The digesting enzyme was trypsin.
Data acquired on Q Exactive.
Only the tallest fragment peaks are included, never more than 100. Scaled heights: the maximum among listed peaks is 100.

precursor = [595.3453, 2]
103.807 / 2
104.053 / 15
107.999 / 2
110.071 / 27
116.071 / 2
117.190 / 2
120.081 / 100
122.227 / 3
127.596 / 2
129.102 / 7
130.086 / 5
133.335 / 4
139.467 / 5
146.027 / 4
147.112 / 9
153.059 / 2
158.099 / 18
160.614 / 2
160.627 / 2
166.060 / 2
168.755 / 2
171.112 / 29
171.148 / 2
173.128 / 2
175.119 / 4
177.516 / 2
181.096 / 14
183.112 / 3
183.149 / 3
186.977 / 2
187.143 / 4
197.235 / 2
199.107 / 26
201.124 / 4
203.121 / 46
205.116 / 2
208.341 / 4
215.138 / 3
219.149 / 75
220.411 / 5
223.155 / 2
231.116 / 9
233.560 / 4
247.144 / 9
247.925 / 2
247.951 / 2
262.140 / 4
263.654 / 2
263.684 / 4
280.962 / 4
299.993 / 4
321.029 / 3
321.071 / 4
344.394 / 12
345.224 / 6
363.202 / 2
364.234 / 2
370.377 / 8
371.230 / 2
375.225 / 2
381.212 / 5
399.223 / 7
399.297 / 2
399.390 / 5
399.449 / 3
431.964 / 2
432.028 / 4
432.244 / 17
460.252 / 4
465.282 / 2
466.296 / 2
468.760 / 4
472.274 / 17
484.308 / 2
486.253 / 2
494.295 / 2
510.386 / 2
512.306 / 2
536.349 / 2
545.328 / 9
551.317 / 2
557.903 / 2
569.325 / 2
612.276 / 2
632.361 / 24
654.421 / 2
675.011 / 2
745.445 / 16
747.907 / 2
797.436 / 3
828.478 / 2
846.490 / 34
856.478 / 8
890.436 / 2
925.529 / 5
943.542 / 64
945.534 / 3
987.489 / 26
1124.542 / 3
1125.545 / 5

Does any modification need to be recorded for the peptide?
Negative.

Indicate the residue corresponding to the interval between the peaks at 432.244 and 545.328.
The observed gap, 113.084, agrees with the residue mass of leucine or isoleucine (L/I), 113.084.

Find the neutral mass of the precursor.
It comes to 1188.676 Da, via (m/z − 1.00728) × 2.

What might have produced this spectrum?
VFPTLSLGLDK
Assignment confidence: confident

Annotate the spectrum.
120.081 imm. F
129.102 y(1)-H2O
130.086 y(1)-NH3
147.112 y(1)
171.112 internal LG
173.128 internal LS-CO
181.096 internal PT-H2O
183.112 internal LS-H2O
187.143 internal TL-CO
199.107 internal PT
201.124 internal LS
215.138 internal TL
219.149 a(2)
247.144 b(2)
262.140 y(2)
371.230 internal LSLG
375.225 y(3)
399.223 internal PTLS
432.244 y(4)
472.274 y(9) 2+
512.306 internal PTLSL
545.328 y(5)
569.325 internal PTLSLG
632.361 y(6)
745.445 y(7)
828.478 y(8)-H2O
846.490 y(8)
925.529 y(9)-H2O
943.542 y(9)
Probable second peptide in the scan: MVVTLIHPIAMDDGLR (3+, m/z 594.32): y(1) 175.119, b(2) 231.116, y(3) 345.224, y(4) 460.252, y(8) 890.436, y(9) 987.489, y(10) 1124.542